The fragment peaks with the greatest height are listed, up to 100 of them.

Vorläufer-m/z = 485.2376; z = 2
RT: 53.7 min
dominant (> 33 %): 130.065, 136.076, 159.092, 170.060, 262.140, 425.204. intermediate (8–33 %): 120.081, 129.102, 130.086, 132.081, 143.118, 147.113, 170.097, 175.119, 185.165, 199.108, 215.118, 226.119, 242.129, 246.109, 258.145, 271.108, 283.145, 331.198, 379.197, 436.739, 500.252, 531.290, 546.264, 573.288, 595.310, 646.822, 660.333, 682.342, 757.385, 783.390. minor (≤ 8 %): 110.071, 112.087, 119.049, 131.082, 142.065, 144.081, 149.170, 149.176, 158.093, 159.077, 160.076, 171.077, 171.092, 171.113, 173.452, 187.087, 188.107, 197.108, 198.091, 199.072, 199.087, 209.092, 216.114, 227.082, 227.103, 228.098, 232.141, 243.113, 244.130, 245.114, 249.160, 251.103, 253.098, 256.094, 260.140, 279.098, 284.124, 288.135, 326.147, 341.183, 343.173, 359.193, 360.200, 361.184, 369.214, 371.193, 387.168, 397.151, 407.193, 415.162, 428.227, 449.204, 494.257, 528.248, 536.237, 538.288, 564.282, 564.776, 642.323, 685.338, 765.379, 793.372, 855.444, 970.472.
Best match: WTSGIYDK - near certain, 99%
Mods: none | Theoretical neutral mass: 968.4603 Da | Share of listed intensity explained: 43% | Protein: Bacterial extracellular solute-binding protein, family 7 (HMPREF0397_0438, D5RB53) | Taxon: Fusobacterium nucleatum
Fragment assignments:
m/z 129.10: y1-H2O+
m/z 130.09: y1-NH3+
m/z 136.08: immonium Y
m/z 147.11: y1+
m/z 159.09: immonium W
m/z 228.10: TSG-H2O internal
m/z 244.13: y2-H2O+
m/z 245.11: y2-NH3+
m/z 246.11: TSG internal
m/z 258.15: SGI internal
m/z 260.14: a2+
m/z 262.14: y2+
m/z 288.14: b2+
m/z 359.19: TSGI internal
m/z 407.19: y3-H2O+
m/z 425.20: y3+
m/z 449.20: GIYD internal
m/z 538.29: y4+
m/z 595.31: y5+
m/z 682.34: y6+
m/z 765.38: y7-H2O+
m/z 783.39: y7+
Likely co-fragmented peptide: LVPEGIEGR, 2+, precursor 485.27. Ions: y1+ 175.12, y2+ 232.14, y3+ 361.18, y5+ 531.29, y6+ 660.33, y7+ 757.39

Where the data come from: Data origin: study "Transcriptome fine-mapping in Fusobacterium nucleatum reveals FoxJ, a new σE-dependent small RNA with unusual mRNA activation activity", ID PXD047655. The sample is from Fusobacterium nucleatum subsp. nucleatum ATCC 23726. Sample details: strain: ATCC 23726; material: cells; genome: NZ_CP028109.1. Proteins were proteolysed with trypsin. For these measurements the instrument was Orbitrap Fusion and fragmentation was done by HCD.